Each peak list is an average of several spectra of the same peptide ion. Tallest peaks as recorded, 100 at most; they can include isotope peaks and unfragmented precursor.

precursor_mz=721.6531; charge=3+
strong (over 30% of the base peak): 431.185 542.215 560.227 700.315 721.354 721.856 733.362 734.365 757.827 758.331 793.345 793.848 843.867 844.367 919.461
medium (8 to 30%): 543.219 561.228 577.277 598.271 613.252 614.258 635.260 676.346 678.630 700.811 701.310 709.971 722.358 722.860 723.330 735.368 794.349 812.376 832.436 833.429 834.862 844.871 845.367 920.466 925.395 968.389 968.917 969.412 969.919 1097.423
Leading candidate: EPSYTADGFEM(ox)SVGVNHLGH
ID confidence: near certain
Modified residues: oxidation on M11 | Calculated mass: 2161.9375 Da | Intensity explained: 72% | Backbone bonds with an ion: 14 of 19
Fragment matches:
- y(5), 577.277
- y(6), 676.346
- y(7), 733.362
- y(8), 832.436
- y(9), 919.461
- y(11)^2+, 598.271
- y(13)^2+, 700.315
- y(14)^2+, 757.827
- y(15)^2+, 793.345
- y(16)^2+, 843.867
- y(17)^2+, 925.395
- y(18)^2+, 968.917
- y(19)^3+, 678.630
- b(9), 968.389
- b(10), 1097.423
- y(16)-H2O^2+, 834.862
- b(5)-H2O, 560.227
- internal PSYTAD, 635.260
- b(5)-H2O M+1, 561.228
- y(13)^2+ M+1, 700.811
- y(13)^2+ M+2, 701.310
- y(7) M+1, 734.365
- y(7) M+2, 735.368
- y(14)^2+ M+1, 758.331
- y(15)^2+ M+1, 793.848
- y(15)^2+ M+2, 794.349
- y(8) M+1, 833.429
- y(16)^2+ M+1, 844.367
- y(16)^2+ M+2, 844.871
- y(16)^2+ M+3, 845.367
- y(9) M+1, 920.466
- y(18)^2+ M+1, 969.412
- y(18)^2+ M+2, 969.919

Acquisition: Sample from Zea mays. Fragmentation used: CID.